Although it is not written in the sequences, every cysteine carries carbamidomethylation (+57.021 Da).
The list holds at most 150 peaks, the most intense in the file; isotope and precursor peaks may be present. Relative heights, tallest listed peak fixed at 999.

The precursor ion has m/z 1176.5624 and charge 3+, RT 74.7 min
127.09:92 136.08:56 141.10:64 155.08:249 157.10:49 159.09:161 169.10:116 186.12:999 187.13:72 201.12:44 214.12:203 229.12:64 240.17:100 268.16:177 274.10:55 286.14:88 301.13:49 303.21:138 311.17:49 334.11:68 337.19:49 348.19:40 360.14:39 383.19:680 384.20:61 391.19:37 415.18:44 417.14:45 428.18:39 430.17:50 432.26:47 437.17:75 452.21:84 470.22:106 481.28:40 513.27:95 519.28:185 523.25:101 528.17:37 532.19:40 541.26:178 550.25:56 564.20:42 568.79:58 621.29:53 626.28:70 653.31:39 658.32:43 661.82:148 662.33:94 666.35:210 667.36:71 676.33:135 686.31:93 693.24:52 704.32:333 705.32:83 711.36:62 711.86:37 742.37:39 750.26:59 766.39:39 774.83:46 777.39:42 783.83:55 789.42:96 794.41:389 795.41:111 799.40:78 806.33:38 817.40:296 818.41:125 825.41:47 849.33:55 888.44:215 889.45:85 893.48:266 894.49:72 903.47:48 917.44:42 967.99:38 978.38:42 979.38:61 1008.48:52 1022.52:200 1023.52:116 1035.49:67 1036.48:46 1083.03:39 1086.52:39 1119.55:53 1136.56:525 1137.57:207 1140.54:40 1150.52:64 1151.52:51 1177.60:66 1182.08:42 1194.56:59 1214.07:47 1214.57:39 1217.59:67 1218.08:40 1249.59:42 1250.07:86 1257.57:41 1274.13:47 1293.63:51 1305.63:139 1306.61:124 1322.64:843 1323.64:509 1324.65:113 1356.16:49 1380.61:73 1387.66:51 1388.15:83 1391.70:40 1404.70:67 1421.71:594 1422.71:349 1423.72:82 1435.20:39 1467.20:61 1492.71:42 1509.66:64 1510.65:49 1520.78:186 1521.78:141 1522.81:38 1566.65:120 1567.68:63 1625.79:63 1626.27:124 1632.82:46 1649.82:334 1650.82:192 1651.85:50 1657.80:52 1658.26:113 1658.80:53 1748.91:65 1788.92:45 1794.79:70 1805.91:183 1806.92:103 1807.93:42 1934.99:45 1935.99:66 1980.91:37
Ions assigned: 303.21 is y(2); 432.26 is y(3); 519.28 is y(4); 666.35 is y(5); 794.41 is y(6); 893.48 is y(7); 1022.52 is y(8); 1136.56 is y(9); 568.79 is y(9)²⁺; 1322.64 is y(10); 661.82 is y(10)²⁺; 1421.71 is y(11); 711.36 is y(11)²⁺; 1520.78 is y(12); 1649.82 is y(13); 825.41 is y(13)²⁺; 1748.91 is y(14); 1805.91 is y(15); 903.47 is y(15)²⁺; 967.99 is y(16)²⁺; 1083.03 is y(18)²⁺; 1140.54 is y(19)²⁺; 1214.07 is y(20)²⁺; 1249.59 is y(21)²⁺; 1387.66 is y(23)²⁺; 214.12 is b(2); 311.17 is b(3); 481.28 is b(5); 917.44 is b(9); 777.39 is y(6)-NH3; 1119.55 is y(9)-NH3; 1305.63 is y(10)-NH3; 653.31 is y(10)-NH3²⁺; 1404.70 is y(11)-NH3; 186.12 is a(2); 127.09 is int PG-CO; 155.08 is int PG; 157.10 is int GV; 201.12 is int ID-CO; 229.12 is int ID; 268.16 is int PGI; 274.10 is int DSA; 286.14 is int GID; 301.13 is int WN; 334.11 is int AM[Oxidation]D; 348.19 is int AYL; 360.14 is int TEE; 383.19 is int PGID; 415.18 is int EEGV; 430.17 is int WNE; 437.17 is int DSAY; 470.22 is int PGIDS; 541.26 is int PGIDSA; 136.08 is immonium Y; 159.09 is immonium W; 187.13 is a(2) iso1; 384.20 is int PGID iso1; 662.33 is y(10)²⁺ iso1; 667.36 is y(5) iso1; 711.86 is y(11)²⁺ iso1; 795.41 is y(6) iso1; 894.49 is y(7) iso1; 1023.52 is y(8) iso1; 1137.57 is y(9) iso1; 1214.57 is y(20)²⁺ iso1; 1323.64 is y(10) iso1; 1324.65 is y(10) iso2; 1422.71 is y(11) iso1; 1423.72 is y(11) iso2; 1521.78 is y(12) iso1; 1650.82 is y(13) iso1; 1806.92 is y(15) iso1; 1807.93 is y(15) iso2
Proposed peptide: NVPGIDSAYLAM[Oxidation]DTEEGVEVVWNEVQFSERK
Confidence: 0.99
Close rivals: none
PTMs: oxidation on M12 | Calculated monoisotopic mass: 3526.6562 Da | Intensity explained: 67% | Protein's organism: Homo sapiens | Precursor neutral mass: 3526.665 Da | Stretches of unproven order: N1-V2, G4-I5, D6-A8, T14-E15, R30-K31

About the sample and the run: The sample comes from Homo sapiens. Sample details: clinical group: histologically normal; time: fetal; material: heart; extract: basic reversed-phase peptide fractionation; method: basic reversed-phase fractionation, LTQ Orbitrap Elite; fraction: 03. Digestion was done with trypsin. Fragment ions were generated by HCD.